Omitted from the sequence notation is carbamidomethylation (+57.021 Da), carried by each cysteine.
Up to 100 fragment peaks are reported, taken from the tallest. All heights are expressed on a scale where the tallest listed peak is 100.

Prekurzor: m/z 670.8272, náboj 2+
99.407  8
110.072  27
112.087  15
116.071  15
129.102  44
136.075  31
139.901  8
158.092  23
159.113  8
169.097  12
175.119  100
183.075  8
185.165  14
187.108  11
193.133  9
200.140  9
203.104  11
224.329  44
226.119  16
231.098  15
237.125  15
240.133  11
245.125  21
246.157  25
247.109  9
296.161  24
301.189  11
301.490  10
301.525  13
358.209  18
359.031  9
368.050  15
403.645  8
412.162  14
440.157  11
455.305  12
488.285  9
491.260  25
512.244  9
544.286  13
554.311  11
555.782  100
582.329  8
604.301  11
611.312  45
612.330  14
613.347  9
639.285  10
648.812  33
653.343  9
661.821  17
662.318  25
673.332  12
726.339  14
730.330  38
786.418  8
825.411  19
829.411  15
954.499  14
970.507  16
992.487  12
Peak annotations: immonium R-NH3 112.09, immonium Y 136.08, y1-NH3 158.09, y1 175.12, a2 203.10, b2 231.10, y2-NH3 245.13, y8²⁺ 491.26, y4 512.24, y9²⁺ 555.78, y5 611.31, p-H2O²⁺ 661.82, p-NH3²⁺ 662.32, y6 726.34, b6 730.33, y7 825.41, b7 829.41, b8 992.49
Peptide: TEERVDVYSSR 0.99
Elemental formula: C55H89N17O22
Share of listed intensity explained: 47%
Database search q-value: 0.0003
Protein: Glycosyltransferase (OGH68_11780, A0ABY6I533)
Measured neutral mass: 1339.640 Da

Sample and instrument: Species sampled: Streptomyces peucetius subsp. caesius. Digestion: trypsin. Fragmentation by HCD; spectra measured on Q Exactive HF.